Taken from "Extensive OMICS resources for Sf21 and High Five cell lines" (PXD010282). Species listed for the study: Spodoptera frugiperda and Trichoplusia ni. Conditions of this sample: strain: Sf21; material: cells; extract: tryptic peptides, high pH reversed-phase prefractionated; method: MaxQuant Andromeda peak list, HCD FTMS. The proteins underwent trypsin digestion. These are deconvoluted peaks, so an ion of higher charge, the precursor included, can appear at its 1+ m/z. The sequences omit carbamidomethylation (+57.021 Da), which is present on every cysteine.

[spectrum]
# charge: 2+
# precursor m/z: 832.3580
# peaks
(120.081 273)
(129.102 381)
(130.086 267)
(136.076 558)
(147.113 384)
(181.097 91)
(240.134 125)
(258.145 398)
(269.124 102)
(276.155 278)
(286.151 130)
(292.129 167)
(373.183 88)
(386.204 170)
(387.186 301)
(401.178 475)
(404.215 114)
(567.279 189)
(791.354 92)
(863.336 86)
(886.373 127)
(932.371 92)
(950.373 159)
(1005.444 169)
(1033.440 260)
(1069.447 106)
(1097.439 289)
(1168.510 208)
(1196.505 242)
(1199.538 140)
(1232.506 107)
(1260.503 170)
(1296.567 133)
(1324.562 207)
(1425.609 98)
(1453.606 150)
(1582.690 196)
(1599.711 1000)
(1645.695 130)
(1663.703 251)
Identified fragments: 147.113 -> y1, 276.155 -> y2, 404.215 -> y3, 567.279 -> y4, 286.151 -> b2, 401.178 -> b3, 863.336 -> b7, 950.373 -> b8, 1097.439 -> b9, 1260.503 -> b10, 129.102 -> y1-18, 130.086 -> y1-17, 258.145 -> y2-18, 386.204 -> y3-18, 387.186 -> y3-17, 1199.538 -> y10-64, 269.124 -> b2-17, 886.373 -> b8-64, 1033.440 -> b9-64, 1196.505 -> b10-64, 1324.562 -> b11-64, 1453.606 -> b12-64, 373.183 -> a3, 1069.447 -> a9, 1232.506 -> a10, 1663.703 -> parent, 292.129 -> internal-YQ, 120.081 -> imm. F, 136.076 -> imm. Y
Assignment: ERDPM[Oxidation]SMSFYQEK - fair, 75%; else ERDPMSM[Oxidation]SFYQEK - speculative, 25%
The peaks do not settle the modification site.
Observed mass: 1662.701 Da